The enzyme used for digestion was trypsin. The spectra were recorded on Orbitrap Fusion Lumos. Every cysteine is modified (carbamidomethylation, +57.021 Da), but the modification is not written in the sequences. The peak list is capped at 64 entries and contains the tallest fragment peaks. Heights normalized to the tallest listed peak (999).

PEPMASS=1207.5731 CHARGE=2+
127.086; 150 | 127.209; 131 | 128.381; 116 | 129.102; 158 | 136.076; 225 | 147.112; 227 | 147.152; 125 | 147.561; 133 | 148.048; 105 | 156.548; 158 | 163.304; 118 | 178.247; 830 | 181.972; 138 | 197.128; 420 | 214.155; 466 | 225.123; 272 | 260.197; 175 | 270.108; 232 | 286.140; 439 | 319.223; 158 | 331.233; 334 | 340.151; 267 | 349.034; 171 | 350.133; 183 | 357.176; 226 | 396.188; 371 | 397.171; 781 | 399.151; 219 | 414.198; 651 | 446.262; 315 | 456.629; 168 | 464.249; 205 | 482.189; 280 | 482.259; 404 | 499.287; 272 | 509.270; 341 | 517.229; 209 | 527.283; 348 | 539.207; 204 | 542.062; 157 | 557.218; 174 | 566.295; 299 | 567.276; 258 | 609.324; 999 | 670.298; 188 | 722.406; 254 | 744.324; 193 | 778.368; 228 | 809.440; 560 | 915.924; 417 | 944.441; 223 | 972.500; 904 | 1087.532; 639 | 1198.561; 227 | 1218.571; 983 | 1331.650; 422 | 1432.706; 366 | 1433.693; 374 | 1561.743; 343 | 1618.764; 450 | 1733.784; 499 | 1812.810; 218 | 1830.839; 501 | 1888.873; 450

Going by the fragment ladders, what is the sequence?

The precursor's neutral mass is 2413.132 Da, given m/z 1207.5731 and charge 2+.

For the y series, read from the C-terminus and start from water plus a proton (19.018):
y1 147.112: +128.094 = K
y2 260.197: +113.085 = L/I
y3 331.233: +71.036 = A
y4 446.262: +115.029 = D
y5 609.324: +163.062 = Y
y6 722.406: +113.082 = L/I
y7 809.440: +87.034 = S
y8 972.500: +163.060 = Y
y9 1087.532: +115.032 = D
y10 1218.571: +131.039 = M
y11 1331.650: +113.079 = L/I
y12 1432.706: +101.056 = T
y13 1561.743: +129.037 = E
y14 1618.764: +57.021 = G
y15 1733.784: +115.020 = a mass that would fit D
y16 1830.839: +97.055 = P
From the end of the y ladder to the whole peptide (MH+): 583.30 = an unread stretch

b series, read from the N-terminus, beginning at a proton (1.007):
b? 357.176: +356.169 = an unread stretch
b? 414.198: +57.022 = G
b? 527.283: +113.085 = L/I

Between the cleavages of b 527.283 and y 1830.839, by the precursor mass: 57.02 = G

The steps fix <gap 356.169>GLGP<gap 115.020>GETLMDYSLYDALK, where a mass stands for residues that they leave open. I and L are not distinguished.

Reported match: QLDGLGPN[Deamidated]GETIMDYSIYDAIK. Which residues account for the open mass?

356.169 Da is QLD, whose residues add up to 356.170.
115.020 Da is N[Deamidated], whose residues add up to 115.027.
Whole peptide: calculated 2413.136 Da, measured 2413.132.

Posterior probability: 99%
Explained peaks:
- 609.324: y5
- 1218.571: y10
- 972.500: y8
- 397.171: b4-NH3
- 414.198: b4
- 1087.532: y9
- 809.440: y7
- 1830.839: y16
- 1733.784: y15
- 214.155: a2
- 1618.764: y14
- 286.140: int LDG
- 1331.650: y11
- 915.924: y16^2
- 396.188: b4-H2O
- 1432.706: y12
- 527.283: b5
- 1561.743: y13
- 509.270: b5-H2O
- 331.233: y3
- 446.262: y4
- 566.295: b6-H2O
- 499.287: a5
- 225.123: b2-NH3
- 340.151: b3-NH3
- 567.276: b6-NH3
- 722.406: y6
- 270.108: int GPN[Deamidated]
- 778.368: b8-H2O
- 147.112: y1
- 1198.561: precursor-H2O^2
- 357.176: b3
- 136.076: imm Y
- 944.441: y17^2
- 399.151: int PN[Deamidated]GE
- 350.133: int YDA
- 260.197: y2
- 129.102: y1-H2O